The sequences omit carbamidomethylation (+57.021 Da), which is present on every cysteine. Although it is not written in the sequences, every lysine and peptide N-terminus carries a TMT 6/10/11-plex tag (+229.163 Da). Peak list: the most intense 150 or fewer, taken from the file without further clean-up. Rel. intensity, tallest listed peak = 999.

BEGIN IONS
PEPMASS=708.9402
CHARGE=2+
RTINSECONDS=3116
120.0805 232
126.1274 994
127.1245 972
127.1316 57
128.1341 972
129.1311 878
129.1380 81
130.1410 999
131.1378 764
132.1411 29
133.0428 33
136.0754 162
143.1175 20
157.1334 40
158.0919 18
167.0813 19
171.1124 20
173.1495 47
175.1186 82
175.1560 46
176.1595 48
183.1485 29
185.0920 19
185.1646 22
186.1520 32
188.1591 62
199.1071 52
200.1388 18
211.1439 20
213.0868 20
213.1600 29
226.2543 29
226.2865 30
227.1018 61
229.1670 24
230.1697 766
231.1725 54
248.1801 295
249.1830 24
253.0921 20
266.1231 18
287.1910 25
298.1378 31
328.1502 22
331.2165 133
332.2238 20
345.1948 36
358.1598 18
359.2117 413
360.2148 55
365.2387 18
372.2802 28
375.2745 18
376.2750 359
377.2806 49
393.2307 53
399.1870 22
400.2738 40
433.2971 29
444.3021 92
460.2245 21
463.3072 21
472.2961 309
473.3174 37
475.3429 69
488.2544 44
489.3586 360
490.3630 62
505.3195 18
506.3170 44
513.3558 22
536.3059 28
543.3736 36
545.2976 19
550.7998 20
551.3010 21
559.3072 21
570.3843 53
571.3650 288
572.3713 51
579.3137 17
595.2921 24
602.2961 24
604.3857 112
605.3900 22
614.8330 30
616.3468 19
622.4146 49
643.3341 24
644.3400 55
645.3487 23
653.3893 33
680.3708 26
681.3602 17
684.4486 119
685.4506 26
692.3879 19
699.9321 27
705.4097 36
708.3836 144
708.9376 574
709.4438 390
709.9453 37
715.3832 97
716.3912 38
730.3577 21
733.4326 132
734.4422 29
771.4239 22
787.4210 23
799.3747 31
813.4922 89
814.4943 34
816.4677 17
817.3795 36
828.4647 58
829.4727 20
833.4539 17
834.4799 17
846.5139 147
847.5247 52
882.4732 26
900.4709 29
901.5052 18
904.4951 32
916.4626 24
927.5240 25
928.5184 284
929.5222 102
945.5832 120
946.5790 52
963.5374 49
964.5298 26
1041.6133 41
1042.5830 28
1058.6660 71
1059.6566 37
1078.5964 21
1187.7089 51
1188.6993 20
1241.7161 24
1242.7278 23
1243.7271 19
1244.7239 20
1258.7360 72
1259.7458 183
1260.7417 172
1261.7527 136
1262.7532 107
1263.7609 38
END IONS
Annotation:
mz,ion
376.2750,y1 +K
489.3586,y2 +L
604.3857,y3 +D
733.4326,y4 +E
846.5139,y5 +L
945.5832,y6 +V
1058.6660,y7 +I
359.2117,b1 +E
472.2961,b2 +I
571.3650,b3 +V
684.4486,b4 +L
813.4922,b5 +E
928.5184,b6 +D
331.2165,a1
444.3021,a2
543.3736,a3
699.9321,parent-H2O++
708.9376,parent++
185.1646,int IV-CO
213.1600,int IV
358.1598,int LED
230.1697,tag ion
126.1274,reporter
127.1245,reporter
127.1316,reporter
128.1341,reporter
129.1311,reporter
129.1380,reporter
130.1410,reporter
131.1378,reporter
132.1411,reporter 13C
231.1725,tag ion 13C
360.2148,b1 13C
377.2806,y1 13C
490.3630,y2 13C
572.3713,b3 13C
605.3900,y3 13C
685.4506,b4 13C
709.4438,parent++ 13C
709.9453,parent++ 13C2
734.4422,y4 13C
814.4943,b5 13C
847.5247,y5 13C
929.5222,b6 13C
946.5790,y6 13C
Match: EIVLEDLK
Confidence: 99%
Molecular formula: C59[13C]8H115N11[15N]2O19 | Theoretical neutral mass: 1415.8641 Da | Explained intensity: 72% | Bonds covered: 7 of 7 | Protein's organism: Homo sapiens

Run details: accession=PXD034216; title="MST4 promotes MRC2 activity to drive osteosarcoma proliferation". The biological source of the sample is Homo sapiens. Enzymatic digestion was performed using trypsin. Instrument: Orbitrap Fusion; fragmentation: HCD.